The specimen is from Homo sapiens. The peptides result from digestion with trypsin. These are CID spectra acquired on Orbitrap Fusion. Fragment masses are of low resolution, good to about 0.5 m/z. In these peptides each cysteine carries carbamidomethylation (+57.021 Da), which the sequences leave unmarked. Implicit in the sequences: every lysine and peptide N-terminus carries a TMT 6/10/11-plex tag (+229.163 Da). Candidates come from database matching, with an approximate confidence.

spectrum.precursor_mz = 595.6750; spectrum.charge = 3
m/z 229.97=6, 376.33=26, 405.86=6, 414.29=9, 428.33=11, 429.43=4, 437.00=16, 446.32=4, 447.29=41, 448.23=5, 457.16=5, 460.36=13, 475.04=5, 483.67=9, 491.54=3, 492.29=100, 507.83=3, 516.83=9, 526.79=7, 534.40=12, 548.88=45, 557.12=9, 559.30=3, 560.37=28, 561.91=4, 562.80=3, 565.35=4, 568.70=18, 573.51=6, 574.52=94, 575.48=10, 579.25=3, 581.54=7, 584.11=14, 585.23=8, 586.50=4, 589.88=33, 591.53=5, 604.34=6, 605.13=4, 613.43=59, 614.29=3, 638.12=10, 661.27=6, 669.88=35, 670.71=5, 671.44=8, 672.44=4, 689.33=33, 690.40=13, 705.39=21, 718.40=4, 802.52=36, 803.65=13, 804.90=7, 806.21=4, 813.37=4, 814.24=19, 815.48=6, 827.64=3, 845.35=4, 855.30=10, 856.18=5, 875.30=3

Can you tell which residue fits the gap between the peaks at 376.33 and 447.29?
Gap: 70.96 | Match: alanine (A) | Residue mass: 71.04

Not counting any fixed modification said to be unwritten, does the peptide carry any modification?
Yes. Modification entry: oxidation on M2.

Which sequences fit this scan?
LM[+15.9949]NNHQLELAK
Conf.: near certain

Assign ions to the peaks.
- 376.33: y1
- 447.29: y2
- 560.37: y3
- 689.33: y4
- 802.52: y5
- 534.40: y7++
- 604.34: b3
- 718.40: b4
- 855.30: b5
- 428.33: b5++
- 492.29: b6++
- 548.88: b7++
- 613.43: b8++
- 669.88: b9++
- 705.39: b10++
- 671.44: y4-H2O
- 589.88: prec-H2O+++
- 448.23: y2 isotope
- 803.65: y5 isotope
- 856.18: b5 isotope